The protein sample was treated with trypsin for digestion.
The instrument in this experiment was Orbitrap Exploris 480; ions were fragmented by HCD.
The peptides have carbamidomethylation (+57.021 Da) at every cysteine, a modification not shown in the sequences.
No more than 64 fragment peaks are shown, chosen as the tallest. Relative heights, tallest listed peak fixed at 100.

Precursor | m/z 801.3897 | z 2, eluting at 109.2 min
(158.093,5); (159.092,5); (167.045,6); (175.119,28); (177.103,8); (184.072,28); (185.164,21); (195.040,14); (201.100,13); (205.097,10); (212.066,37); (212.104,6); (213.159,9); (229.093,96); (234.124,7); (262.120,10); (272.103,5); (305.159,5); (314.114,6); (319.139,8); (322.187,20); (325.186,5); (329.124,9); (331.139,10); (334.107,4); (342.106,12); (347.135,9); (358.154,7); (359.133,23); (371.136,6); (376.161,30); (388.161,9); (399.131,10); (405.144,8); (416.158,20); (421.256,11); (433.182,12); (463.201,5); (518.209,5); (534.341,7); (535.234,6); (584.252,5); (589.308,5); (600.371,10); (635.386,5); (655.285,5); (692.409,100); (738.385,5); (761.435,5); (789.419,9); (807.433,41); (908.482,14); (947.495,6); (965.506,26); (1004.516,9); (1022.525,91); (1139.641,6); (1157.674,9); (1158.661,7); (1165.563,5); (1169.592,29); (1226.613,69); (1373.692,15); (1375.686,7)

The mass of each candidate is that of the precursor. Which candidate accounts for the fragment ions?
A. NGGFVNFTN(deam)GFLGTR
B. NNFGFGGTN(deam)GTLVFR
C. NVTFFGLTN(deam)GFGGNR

The answer is NNFGFGGTN(deam)GTLVFR, option B. Count the b and y ions that match: 5 for A, 16 for B and 1 for C.

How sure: secure
Peak assignments:
158.093	y1-17
175.119	y1
177.103	internal FG-28
185.164	internal LV-28
201.100	a2
205.097	internal FG
212.066	b2-17
213.159	internal LV
229.093	b2
234.124	internal NF-28
262.120	internal NF
305.159	y2-17
319.139	internal NFG
322.187	y2
358.154	b3-18
359.133	b3-17
376.161	b3
416.158	b4-17
421.256	y3
433.182	b4
534.341	y4
635.386	y5
692.409	y6
789.419	y7-18
807.433	y7
908.482	y8
947.495	y9-18
965.506	y9
1004.516	y10-18
1022.525	y10
1169.592	y11
1226.613	y12
1373.692	y13